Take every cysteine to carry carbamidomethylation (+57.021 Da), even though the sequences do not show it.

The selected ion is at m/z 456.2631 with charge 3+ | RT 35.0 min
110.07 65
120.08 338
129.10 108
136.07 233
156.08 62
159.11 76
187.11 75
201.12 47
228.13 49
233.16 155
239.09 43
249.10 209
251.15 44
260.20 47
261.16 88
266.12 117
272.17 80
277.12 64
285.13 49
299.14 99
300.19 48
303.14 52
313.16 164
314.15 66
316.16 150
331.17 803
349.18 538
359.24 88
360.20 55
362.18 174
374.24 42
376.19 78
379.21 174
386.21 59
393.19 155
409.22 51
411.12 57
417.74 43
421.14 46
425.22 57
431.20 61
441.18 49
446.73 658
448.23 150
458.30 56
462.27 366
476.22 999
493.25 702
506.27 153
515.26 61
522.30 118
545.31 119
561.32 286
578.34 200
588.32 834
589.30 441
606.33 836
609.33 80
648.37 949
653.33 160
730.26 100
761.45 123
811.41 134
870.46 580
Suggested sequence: QHLNLLSVIW[Oxidation]K
Match probability: 75%
Not ruled out: n/a
Neutral mass: 1365.767 Da
Identified fragments: imm H (110.07), y1-H2O (129.10), int. SV-CO (159.11), int. SV (187.11), int. LS (201.12), int. LN (228.13), b2-NH3 (249.10), int. HL (251.15), b2 (266.12), int. LSV (300.19), int. IW[Oxidation] (316.16), y2-H2O (331.17), y2 (349.18), b3-NH3 (362.18), b3 (379.21), y3 (462.27), b4-NH3 (476.22), b4 (493.25), a5 (578.34), b5-H2O (588.32), b5 (606.33), y5 (648.37), y6 (761.45)

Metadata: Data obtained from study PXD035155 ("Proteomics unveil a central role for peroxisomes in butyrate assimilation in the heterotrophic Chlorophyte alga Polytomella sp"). Material from Polytomella sp. SAG 198.80 was analysed. Conditions of this sample: strain: SAG 198.80; material: cells; medium: HAP medium with acetate (1 gC/L); time: exponential growth phase. Protease used: trypsin. The data come from Q Exactive HF.